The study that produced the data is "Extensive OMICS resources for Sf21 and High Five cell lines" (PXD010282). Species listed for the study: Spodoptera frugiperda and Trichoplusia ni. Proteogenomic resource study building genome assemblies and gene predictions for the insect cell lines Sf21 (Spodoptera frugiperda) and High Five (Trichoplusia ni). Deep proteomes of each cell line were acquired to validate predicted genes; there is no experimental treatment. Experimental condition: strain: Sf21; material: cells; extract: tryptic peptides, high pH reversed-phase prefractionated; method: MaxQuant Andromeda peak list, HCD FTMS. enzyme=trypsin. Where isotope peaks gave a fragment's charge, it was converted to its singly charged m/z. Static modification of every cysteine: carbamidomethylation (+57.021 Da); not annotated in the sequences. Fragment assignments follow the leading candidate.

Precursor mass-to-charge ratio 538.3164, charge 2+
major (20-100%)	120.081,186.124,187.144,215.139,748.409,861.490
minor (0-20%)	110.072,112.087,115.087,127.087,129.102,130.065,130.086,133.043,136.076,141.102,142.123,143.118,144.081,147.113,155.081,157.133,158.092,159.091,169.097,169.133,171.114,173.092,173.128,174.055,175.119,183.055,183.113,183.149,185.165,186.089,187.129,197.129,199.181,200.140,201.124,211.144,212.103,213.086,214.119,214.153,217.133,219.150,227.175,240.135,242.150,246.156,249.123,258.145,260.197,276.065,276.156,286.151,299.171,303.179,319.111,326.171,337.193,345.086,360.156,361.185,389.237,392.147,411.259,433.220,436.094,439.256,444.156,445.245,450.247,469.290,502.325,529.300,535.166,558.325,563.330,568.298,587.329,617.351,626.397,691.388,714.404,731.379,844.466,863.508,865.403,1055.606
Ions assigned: {"immonium R-NH3": 112.09, "immonium F": 120.08, "internal-LG-CO": 143.12, "y1-NH3": 158.09, "internal-LG": 171.11, "y1": 175.12, "internal-GQ": 186.09, "a2": 187.14, "b2-H2O": 197.13, "internal-IL-CO": 199.18, "internal-QI-CO": 214.15, "b2": 215.14, "internal-IL": 227.18, "internal-QI": 242.15, "y2": 246.16, "y3-NH3": 286.15, "internal-LGQ": 299.17, "y3": 303.18, "y4-NH3": 433.22, "y4": 450.25, "y5": 563.33, "y6": 691.39, "y7-NH3": 731.38, "y7": 748.41, "y8-NH3": 844.47, "y8": 861.49}
Peptide matches:
#1 TILGQIFGAR (0.99)
PTMs: none; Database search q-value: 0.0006; Order not fixed by the main ion series: T1-I2